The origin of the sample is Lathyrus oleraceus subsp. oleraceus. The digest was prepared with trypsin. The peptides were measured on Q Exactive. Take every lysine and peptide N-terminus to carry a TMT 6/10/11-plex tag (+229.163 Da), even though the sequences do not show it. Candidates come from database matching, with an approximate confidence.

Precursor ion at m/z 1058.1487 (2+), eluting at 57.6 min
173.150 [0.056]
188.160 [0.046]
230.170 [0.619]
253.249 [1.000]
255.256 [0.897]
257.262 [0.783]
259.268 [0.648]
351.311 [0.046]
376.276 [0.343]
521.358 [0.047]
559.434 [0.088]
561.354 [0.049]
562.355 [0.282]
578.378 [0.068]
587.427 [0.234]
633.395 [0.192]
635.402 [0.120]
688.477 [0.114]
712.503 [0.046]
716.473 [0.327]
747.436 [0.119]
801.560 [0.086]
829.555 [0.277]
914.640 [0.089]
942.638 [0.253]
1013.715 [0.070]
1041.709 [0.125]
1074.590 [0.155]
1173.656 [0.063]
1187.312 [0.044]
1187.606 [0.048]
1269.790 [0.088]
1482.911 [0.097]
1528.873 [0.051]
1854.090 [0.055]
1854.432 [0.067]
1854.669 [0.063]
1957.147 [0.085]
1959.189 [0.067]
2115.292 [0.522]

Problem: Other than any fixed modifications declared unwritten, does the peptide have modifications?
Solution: None to report.

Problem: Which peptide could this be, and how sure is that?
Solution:
  KELLVGGNVNAWK | 99%

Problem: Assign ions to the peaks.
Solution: whole tag at 230.170 | y1 at 376.276 | a1 at 559.434 | y2 at 562.355 | b7^2+ at 578.378 | b1 at 587.427 | y3 at 633.395 | b8^2+ at 635.402 | a2 at 688.477 | b2 at 716.473 | y4 at 747.436 | a3 at 801.560 | b3 at 829.555 | a4 at 914.640 | b4 at 942.638 | a5 at 1013.715 | b5 at 1041.709 | y8 at 1074.590 | y9 at 1173.656 | b8 at 1269.790 | b10 at 1482.911 | y12 at 1528.873 | prec at 2115.292

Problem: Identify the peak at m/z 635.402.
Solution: The ion at m/z 635.402 is b8^2+, corresponding to the first 8 residues (KELLVGGN), charge 2+.